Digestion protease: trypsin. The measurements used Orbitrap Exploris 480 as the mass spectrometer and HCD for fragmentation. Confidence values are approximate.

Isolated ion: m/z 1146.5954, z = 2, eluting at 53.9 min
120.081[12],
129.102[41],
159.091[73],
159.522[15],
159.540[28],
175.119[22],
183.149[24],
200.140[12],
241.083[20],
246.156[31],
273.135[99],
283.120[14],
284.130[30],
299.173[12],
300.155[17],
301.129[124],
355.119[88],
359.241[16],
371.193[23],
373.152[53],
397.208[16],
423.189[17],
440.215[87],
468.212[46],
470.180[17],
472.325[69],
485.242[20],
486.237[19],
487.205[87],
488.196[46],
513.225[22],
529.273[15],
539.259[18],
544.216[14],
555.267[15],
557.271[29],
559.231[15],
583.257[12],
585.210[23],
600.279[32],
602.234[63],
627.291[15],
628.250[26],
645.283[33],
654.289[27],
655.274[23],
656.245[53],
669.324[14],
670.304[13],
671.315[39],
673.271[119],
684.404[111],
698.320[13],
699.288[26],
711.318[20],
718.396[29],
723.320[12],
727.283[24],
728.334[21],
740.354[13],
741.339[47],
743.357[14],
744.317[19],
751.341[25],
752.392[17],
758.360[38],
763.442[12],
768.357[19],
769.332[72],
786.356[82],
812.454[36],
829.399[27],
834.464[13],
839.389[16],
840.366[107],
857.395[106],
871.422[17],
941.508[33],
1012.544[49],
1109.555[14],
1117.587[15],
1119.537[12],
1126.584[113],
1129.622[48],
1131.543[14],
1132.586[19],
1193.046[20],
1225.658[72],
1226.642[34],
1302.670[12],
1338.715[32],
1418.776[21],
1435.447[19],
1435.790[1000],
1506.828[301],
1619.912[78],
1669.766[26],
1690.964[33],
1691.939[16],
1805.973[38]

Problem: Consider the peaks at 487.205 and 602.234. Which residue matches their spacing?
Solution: A gap of 115.029 fits aspartate (D), residue mass 115.027.

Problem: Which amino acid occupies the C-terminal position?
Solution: R = arginine.

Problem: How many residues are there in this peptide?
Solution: It contains 20 residues.

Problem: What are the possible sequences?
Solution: NWWDALAPIVNAEQPDLIAR, confident

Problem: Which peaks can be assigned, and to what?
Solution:
159.091  imm W
175.119  y1
246.156  y2
273.135  a2
283.120  b2-H2O
300.155  internal DAL
301.129  b2
359.241  y3
371.193  internal DALA
373.152  internal WDA
470.180  b3-NH3
472.325  y4
486.237  internal WDAL
487.205  b3
488.196  internal WWD
559.231  internal WWDA
585.210  b4-NH3
602.234  b4
656.245  b5-NH3
673.271  b5
684.404  y6
718.396  y13++
758.360  a6
768.357  b6-H2O
769.332  b6-NH3
786.356  b6
812.454  y7
829.399  a7
839.389  b7-H2O
840.366  b7-NH3
857.395  b7
941.508  y8
1012.544  y9
1109.555  y10-NH3
1126.584  y10
1225.658  y11
1418.776  y13-NH3
1435.790  y13
1506.828  y14
1619.912  y15
1690.964  y16
1805.973  y17

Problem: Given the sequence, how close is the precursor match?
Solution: Taking 1146.5922 as the calculated m/z, the error equals +2.8 ppm.

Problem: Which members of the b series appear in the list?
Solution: b2, b3, b4, b5, b6 and b7.

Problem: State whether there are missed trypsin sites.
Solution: No missed cleavages.

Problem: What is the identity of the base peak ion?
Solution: m/z 1435.790, ion y13, the last 13 residues (PIVNAEQPDLIAR), charge 1+.